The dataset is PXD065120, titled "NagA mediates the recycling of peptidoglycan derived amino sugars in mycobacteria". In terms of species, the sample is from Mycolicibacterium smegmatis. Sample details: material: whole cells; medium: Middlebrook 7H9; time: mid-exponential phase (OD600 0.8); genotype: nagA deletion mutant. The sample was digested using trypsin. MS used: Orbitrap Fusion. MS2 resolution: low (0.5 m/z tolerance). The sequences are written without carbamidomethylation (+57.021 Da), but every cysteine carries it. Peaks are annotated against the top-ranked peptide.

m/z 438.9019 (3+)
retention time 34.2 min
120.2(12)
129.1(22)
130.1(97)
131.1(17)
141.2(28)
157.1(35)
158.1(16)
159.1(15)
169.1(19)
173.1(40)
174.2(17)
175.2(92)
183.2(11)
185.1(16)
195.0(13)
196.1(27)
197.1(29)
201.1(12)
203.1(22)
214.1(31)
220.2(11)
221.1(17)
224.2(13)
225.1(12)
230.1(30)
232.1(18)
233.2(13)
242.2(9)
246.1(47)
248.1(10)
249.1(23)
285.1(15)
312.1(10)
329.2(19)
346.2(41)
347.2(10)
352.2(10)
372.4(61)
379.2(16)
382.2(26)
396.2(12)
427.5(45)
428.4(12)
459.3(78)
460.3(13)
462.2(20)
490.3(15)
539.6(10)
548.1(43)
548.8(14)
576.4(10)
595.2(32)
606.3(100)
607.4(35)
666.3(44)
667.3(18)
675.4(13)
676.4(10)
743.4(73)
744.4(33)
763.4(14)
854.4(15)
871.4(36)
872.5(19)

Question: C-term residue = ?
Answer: Arginine, R.

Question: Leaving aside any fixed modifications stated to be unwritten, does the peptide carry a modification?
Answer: The answer is no.

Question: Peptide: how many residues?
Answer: 11 amino acid residues.

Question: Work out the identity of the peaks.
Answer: y5 (606.3), y1 (175.2), y4 (459.3), y6 (743.4), y6(2+) (372.4), y3 (346.2), y7 (871.4), y1-H2O (157.1), y6 isotope (744.4), y2-H2O (214.1), y4(2+) (230.1), b2 (203.1), y7 isotope (872.5), y3-NH3 or y8(3+) (329.2), y2 (232.1), b2-H2O (185.1), y7-NH3 (854.4), y4 isotope (460.3), immonium F (120.2)

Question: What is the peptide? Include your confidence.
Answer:
* TTQIQHFINGR	almost certain, 99%

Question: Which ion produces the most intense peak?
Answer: The peak at m/z 606.3 comes from y5, that is, the last 5 residues (FINGR), charge 1+.

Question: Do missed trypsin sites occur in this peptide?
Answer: No, none.